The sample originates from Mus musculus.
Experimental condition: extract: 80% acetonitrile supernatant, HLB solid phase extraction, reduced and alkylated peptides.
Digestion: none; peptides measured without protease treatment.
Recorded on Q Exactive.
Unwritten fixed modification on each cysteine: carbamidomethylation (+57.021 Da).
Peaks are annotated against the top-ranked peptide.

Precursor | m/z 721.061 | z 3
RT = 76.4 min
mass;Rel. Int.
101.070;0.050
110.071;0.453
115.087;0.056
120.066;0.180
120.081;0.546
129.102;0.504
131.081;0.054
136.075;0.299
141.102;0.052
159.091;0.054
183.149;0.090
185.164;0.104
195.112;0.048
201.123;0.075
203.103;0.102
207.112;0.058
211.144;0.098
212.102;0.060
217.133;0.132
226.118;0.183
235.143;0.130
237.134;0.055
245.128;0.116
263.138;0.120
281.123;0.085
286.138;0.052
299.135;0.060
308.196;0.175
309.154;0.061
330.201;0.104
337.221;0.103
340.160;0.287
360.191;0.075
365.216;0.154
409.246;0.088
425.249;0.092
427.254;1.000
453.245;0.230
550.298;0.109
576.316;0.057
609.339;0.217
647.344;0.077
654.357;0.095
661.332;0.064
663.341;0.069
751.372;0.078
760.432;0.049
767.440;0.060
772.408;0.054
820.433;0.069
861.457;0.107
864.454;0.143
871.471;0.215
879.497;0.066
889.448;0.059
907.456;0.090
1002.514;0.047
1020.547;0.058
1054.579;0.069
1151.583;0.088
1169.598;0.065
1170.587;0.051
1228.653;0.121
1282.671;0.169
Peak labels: {"y1+ +T": 120.066, "y3+ +PL": 330.201, "y4+ +P": 427.254, "y8+": 879.497, "b2+ +VY": 263.138, "b3+ +P": 360.191, "b6+ +FPG": 661.332, "b8+ +PI": 871.471, "b11+ +PNS": 1169.598, "b12+ +L": 1282.671, "y4-H2O+": 409.246, "b2-H2O+": 245.128, "b11-H2O+": 1151.583, "a2+": 235.143, "int. PNS-H2O": 281.123, "int. PNS": 299.135, "int. PIP": 308.196, "int. PQN": 340.160, "int. PGPI": 365.216, "int. LPQN": 453.245, "int. PQNIP": 550.298, "int. PGPIPN": 576.316, "int. PFPGPI": 609.339, "Q immonium": 101.070, "F immonium": 120.081, "Y immonium": 136.075}
Ranking:
  VYPFPGPIPNSLPQNIPPLT (90%)
Mods: none; Monoisotopic mass: 2160.1619 Da; Intensity explained: 56%; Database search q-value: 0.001; From protein: Beta-casein (CSN2, P02666); Protein positions: 74-93; Species: Bos taurus